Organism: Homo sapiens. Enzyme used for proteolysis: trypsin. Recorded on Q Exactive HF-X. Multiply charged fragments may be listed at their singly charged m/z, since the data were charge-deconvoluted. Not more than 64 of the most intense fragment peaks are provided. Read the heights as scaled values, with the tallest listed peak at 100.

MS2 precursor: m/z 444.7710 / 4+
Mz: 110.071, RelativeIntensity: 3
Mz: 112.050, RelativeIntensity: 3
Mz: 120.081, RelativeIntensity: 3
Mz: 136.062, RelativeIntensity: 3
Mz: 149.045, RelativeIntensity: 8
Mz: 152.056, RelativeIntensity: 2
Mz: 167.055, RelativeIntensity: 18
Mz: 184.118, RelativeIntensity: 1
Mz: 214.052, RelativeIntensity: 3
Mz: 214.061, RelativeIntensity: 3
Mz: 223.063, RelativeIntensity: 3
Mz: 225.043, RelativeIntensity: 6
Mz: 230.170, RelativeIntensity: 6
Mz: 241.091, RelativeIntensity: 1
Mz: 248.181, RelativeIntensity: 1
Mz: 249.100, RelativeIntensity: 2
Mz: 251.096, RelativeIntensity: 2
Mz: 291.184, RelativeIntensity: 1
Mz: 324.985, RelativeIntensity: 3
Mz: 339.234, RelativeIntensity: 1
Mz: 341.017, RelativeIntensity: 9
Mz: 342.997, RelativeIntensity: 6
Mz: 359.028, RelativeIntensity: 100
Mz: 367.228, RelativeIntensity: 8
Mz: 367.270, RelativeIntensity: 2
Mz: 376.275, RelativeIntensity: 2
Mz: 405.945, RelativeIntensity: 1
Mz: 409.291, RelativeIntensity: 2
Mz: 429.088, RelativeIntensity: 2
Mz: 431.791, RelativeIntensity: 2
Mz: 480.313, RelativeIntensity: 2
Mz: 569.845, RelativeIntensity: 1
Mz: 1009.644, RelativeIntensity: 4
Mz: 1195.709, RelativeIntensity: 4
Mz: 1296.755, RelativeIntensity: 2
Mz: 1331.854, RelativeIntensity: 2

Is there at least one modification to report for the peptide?
Yes. To report: a TMT 6/10/11-plex tag on the N-terminus, a TMT 6/10/11-plex tag on K8 and a TMT 6/10/11-plex tag on K9.

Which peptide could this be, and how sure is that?
(+229.16)-HLTGEFEK(+229.16)K(+229.16) (99%)

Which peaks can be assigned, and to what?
{"imm. H": 110.071, "imm. F": 120.081, "b1 2+": 184.118, "tag ion": 230.170, "b3 2+": 291.184, "a1": 339.234, "b1": 367.228, "y2 2+": 367.270, "y1": 376.275, "y3 2+": 431.791, "b2": 480.313, "y5 2+": 569.845, "y4": 1009.644, "y6": 1195.709, "y7": 1296.755}

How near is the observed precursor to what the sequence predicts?
Taking 444.7710 as the calculated m/z, the error equals -0.1 ppm.

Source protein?
GTP-binding nuclear protein Ran (RAN, P62826), residues 30 to 38.